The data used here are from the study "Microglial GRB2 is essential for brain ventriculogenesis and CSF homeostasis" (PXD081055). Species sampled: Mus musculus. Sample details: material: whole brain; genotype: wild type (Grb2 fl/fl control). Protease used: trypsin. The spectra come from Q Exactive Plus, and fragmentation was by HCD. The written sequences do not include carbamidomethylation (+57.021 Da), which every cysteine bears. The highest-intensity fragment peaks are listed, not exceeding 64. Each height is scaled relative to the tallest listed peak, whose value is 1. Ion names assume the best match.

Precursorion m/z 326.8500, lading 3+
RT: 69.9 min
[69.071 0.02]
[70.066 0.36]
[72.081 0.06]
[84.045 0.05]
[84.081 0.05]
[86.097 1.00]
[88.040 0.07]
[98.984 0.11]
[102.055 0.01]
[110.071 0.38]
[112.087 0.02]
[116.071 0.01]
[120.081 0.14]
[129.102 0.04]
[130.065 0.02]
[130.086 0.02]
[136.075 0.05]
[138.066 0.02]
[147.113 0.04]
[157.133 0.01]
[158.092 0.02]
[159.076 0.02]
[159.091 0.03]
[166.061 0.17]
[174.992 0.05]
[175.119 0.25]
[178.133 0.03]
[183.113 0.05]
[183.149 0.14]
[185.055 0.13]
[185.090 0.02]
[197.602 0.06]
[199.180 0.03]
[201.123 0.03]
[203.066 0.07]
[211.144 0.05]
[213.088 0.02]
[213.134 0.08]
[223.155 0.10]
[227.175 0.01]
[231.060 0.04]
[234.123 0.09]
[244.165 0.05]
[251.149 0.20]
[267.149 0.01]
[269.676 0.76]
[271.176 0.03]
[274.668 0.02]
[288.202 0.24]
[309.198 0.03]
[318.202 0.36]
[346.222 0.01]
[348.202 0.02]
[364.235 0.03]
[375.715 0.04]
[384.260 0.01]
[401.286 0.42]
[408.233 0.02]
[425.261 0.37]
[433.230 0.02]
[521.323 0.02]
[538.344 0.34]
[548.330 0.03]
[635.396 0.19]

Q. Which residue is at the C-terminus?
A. Residue: arginine (R).

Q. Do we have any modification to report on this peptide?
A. The answer is no.

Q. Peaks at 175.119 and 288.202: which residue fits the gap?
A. The residue matching the gap of 113.083 is leucine or isoleucine (L/I), residue mass 113.084.

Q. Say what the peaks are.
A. 70.066 imm P, 86.097 imm L/I, 88.040 imm D, 110.071 imm H, 112.087 imm R-NH3, 158.092 y1-NH3, 175.119 y1, 183.149 int. PL-CO, 185.090 int. DP-CO, 201.123 a2, 203.066 int. DD-CO, 211.144 int. PL, 213.088 int. DP, 213.134 y3^2, 223.155 int. LH-CO, 231.060 int. DD, 251.149 int. LH, 269.676 y4^2, 271.176 y2-NH3, 288.202 y2, 318.202 y5^2, 348.202 int. PLH, 364.235 int. LHL, 375.715 y6^2, 408.233 y3-NH3, 425.261 y3, 433.230 y7^2, 521.323 y4-NH3, 538.344 y4, 635.396 y5

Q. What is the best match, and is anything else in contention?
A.
- LDDPLHLR (0.99)

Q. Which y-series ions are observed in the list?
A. y1, y2, y3, y4, y5, y6 and y7.

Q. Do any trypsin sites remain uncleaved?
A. None present.